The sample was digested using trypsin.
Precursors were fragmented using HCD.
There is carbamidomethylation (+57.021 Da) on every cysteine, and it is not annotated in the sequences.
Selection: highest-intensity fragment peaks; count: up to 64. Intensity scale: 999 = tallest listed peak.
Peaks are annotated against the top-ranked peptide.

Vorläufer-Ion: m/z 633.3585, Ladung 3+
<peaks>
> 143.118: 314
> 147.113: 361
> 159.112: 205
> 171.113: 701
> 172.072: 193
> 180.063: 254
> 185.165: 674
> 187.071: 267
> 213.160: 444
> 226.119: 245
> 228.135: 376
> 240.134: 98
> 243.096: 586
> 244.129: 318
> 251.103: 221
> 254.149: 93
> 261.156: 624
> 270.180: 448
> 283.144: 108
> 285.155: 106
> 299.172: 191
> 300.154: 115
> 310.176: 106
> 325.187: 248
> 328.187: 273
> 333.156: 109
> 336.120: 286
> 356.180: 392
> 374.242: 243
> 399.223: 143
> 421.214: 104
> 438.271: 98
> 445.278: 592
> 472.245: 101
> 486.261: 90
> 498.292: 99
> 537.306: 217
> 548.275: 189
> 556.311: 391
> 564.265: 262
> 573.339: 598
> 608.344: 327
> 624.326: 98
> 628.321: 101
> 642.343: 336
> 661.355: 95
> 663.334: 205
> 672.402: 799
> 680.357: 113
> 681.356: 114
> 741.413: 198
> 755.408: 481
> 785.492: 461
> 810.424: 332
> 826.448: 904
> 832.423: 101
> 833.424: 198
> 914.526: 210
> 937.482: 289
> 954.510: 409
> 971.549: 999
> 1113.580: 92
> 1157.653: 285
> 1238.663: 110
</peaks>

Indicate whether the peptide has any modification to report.
No, nothing to report.

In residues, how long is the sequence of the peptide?
19 residues.

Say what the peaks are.
| m/z | ion |
|---|---|
| 147.113 | y1 +K |
| 261.156 | y2 +N |
| 374.242 | y3 +L |
| 445.278 | y4 +A |
| 573.339 | y5 +Q |
| 672.402 | y6 +V |
| 785.492 | y7 +L |
| 914.526 | y8 +E |
| 971.549 | y9 +G |
| 1157.653 | y11 +SV |
| 171.113 | b2 +VA |
| 270.180 | b3 +V |
| 498.292 | b5 +LD |
| 642.343 | b7 +SG |
| 741.413 | b8 +V |
| 1113.580 | b12 |
| 244.129 | y2-NH3 |
| 556.311 | y5-NH3 |
| 328.187 | y6-NH3++ |
| 954.510 | y9-NH3 |
| 624.326 | b7-H2O |
| 810.424 | b9-H2O |
| 143.118 | a2 |
| 187.071 | internal-GE |
| 228.135 | internal-VQ |
| 299.172 | internal-VQA |
| 300.154 | internal-GEL |
| 399.223 | internal-AVLD |

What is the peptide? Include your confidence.
VAVLDSGVSVGELVQALNK
Match confidence: 0.99
Probable second peptide in the scan: IVDYGLGNIQAFANLYK/3 at m/z 633.67, with b2 213.160, y2 310.176, y4 537.306, b5 548.275, y5 608.344, b6 661.355, y6 755.408, y7 826.448, b8 832.423